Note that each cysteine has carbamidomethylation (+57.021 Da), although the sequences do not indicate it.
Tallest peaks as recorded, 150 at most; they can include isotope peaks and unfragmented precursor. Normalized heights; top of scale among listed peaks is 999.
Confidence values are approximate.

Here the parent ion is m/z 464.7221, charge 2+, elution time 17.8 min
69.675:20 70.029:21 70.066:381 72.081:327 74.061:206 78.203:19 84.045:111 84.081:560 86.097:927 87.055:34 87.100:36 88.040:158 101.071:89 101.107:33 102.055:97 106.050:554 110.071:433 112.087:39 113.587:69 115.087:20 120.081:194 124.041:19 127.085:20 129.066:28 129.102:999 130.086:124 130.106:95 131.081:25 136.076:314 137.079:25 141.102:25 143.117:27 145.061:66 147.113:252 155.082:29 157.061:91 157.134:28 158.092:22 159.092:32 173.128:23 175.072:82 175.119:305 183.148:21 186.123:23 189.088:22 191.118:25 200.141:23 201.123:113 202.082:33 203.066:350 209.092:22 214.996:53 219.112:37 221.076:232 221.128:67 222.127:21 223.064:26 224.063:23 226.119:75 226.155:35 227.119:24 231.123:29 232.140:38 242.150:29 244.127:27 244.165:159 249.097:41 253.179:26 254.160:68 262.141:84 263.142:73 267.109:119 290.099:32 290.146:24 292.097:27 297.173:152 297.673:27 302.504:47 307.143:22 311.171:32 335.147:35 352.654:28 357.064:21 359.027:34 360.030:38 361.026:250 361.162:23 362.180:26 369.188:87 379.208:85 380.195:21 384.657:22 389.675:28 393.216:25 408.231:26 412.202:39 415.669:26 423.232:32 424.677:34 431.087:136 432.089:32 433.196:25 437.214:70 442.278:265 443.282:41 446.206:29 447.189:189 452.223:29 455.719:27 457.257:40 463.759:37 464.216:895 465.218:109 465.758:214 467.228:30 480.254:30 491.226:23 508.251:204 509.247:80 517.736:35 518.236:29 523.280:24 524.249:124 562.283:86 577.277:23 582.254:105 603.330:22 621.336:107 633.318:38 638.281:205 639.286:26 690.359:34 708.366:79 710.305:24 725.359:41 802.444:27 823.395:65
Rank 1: LQHELSDS (99%)
Mods: none | Molecular formula: C38H61N11O16 | Calculated mass: 927.4298 Da | Error: -0.1 ppm | Explained intensity: 28% | Bond coverage: 6 of 7 | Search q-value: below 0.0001 | Species: Nasonia vitripennis | Measured neutral mass: 927.430 Da
Fragment ions:
| m/z | ion |
|---|---|
| 84.045 | Imm-E-H2O |
| 86.097 | Imm-L/I |
| 87.100 | Imm-L/I iso1 |
| 88.040 | y1-H2O |
| 101.071 | Imm-Q |
| 102.055 | Imm-E |
| 106.050 | y1 |
| 110.071 | Imm-H |
| 203.066 | y2-H2O |
| 221.076 | y2 |
| 242.150 | b2 |
| 290.099 | y3-H2O |
| 311.171 | b5 2+ |
| 335.147 | y6-H2O 2+ |
| 362.180 | b3-NH3 |
| 379.208 | b3 |
| 380.195 | internal HEL |
| 412.202 | b7 2+ |
| 455.719 | precursor-H2O 2+ |
| 467.228 | internal HELS |
| 480.254 | a4 |
| 491.226 | b4-NH3 |
| 508.251 | b4 |
| 603.330 | b5-H2O |
| 621.336 | b5 |
| 690.359 | b6-H2O |
| 708.366 | b6 |
| 823.395 | b7 |

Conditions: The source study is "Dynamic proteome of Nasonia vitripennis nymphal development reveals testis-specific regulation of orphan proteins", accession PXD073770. This sample is of Nasonia vitripennis origin. Proteins were cut into peptides with trypsin. Instrument of acquisition: Q Exactive HF.